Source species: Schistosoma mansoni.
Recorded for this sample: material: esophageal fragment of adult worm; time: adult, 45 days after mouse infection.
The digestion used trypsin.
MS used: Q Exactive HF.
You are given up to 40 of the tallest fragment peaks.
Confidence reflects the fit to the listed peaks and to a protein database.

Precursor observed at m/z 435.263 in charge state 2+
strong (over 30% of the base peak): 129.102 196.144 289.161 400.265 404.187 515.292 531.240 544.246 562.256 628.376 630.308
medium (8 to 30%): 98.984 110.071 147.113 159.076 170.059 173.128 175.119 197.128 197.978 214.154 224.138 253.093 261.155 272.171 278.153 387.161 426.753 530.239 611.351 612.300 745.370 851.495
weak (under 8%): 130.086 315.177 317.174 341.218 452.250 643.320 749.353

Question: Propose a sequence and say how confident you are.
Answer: QILDKPR [99%]

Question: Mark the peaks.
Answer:
* 175.119 = y1+
* 214.154 = a2+
* 224.138 = b2-H2O+
* 272.171 = y2+
* 400.265 = y3+
* 426.753 = p-NH3++
* 452.250 = b4-H2O+
* 515.292 = y4+
* 611.351 = y5-NH3+
* 628.376 = y5+

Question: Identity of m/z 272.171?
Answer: m/z 272.171 is labelled y2+, which refers to the last 2 residues (PR), charge 1+.

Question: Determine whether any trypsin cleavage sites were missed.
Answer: No missed cleavages.